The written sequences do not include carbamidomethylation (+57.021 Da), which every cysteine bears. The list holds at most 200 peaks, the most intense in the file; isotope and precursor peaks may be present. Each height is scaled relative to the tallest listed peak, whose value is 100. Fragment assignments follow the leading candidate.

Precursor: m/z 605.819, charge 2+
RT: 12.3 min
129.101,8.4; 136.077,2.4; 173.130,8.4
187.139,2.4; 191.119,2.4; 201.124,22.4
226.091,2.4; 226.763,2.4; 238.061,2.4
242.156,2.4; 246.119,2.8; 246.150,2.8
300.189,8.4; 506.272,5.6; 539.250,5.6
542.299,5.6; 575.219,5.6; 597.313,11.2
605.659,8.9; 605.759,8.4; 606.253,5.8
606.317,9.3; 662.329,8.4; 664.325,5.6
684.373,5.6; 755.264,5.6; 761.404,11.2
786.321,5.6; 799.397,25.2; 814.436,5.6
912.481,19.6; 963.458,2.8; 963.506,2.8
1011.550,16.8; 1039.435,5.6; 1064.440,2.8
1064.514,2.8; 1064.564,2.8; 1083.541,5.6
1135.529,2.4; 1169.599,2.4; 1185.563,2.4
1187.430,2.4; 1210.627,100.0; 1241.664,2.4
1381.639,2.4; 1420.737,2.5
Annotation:
y6: 662.329
y7 +V: 761.404
b6: 664.325
b10: 1064.514
y1-18: 129.101
parent-17^2: 597.313
parent: 1210.627
ID: SSFKVDDAITK (prob. 90%)
Modifications: none
Chemical formula: C53H87N13O19
Bond coverage: 4 of 10
Order not fixed by the main ion series: S1-K4, D7-T10

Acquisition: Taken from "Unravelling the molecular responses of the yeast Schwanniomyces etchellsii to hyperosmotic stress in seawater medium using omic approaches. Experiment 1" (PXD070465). Experimental condition: organism: Schwanniomyces etchellsii; strain: CECT 11406; material: yeast cells. The protease used was trypsin. Measured on TripleTOF 6600+.